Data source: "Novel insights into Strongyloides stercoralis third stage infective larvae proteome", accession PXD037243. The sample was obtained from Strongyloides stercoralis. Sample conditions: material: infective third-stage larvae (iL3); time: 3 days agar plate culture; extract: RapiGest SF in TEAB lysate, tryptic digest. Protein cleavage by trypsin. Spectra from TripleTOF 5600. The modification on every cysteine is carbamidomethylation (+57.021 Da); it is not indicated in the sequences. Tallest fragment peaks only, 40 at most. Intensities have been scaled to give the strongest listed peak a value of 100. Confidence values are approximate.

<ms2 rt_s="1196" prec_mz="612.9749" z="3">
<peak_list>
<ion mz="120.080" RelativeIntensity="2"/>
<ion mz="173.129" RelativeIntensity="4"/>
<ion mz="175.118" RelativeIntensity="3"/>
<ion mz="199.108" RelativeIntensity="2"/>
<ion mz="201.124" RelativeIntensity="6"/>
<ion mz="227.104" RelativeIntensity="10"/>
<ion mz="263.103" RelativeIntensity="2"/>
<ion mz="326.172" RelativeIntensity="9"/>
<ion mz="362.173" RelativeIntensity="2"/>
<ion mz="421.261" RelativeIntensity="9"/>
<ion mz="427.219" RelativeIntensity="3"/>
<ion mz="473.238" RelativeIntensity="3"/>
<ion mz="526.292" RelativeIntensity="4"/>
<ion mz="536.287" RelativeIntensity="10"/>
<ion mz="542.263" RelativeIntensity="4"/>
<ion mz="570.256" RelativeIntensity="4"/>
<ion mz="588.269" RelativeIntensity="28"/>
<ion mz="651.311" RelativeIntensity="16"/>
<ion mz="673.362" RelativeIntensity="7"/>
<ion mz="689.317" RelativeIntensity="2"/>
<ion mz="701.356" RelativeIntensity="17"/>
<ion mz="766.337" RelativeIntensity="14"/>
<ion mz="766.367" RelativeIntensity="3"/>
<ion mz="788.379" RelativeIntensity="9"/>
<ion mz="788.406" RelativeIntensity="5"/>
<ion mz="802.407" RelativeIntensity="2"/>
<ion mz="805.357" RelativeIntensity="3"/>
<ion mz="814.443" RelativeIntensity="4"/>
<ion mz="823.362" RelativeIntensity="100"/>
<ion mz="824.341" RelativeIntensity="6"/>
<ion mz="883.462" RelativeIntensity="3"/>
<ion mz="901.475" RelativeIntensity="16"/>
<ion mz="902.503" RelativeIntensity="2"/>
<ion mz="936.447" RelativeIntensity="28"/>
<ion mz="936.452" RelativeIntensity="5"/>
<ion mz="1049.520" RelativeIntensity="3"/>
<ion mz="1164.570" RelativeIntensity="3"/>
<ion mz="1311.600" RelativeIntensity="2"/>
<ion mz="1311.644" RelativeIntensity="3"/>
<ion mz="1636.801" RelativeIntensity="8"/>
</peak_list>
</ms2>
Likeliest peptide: VTPEVFDILGDDDFVR
ID confidence: 0.99
Modifications: none
Molecular formula: C83H125N19O28
Calculated monoisotopic mass: 1835.8941 Da
Matched intensity: 89%
Bond coverage: 12 of 15
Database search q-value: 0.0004
Protein: Phosphoenolpyruvate carboxykinase [GTP] (A0A0K0EJZ6)
Location: 210-225
Organism: Strongyloides stercoralis
Order not shown by the fragments: V1-T2, P3-E4, F14-V15
Interpreted peaks:
ion	m/z
immonium F	120.080
a2	173.129
y1	175.118
int TP	199.108
b2	201.124
int PE	227.104
int FD	263.103
int PEV	326.172
int VFD	362.173
y3	421.261
b4	427.219
int PEVF	473.238
b5	526.292
y4	536.287
int PEVFD	588.269
y5	651.311
b6	673.362
int PEVFDI	701.356
y6	766.337
b7	788.379
y7-H2O	805.357
y7	823.362
b8-H2O	883.462
b8	901.475
y8	936.447
y9	1049.520
y10	1164.570
y11	1311.600
y14	1636.801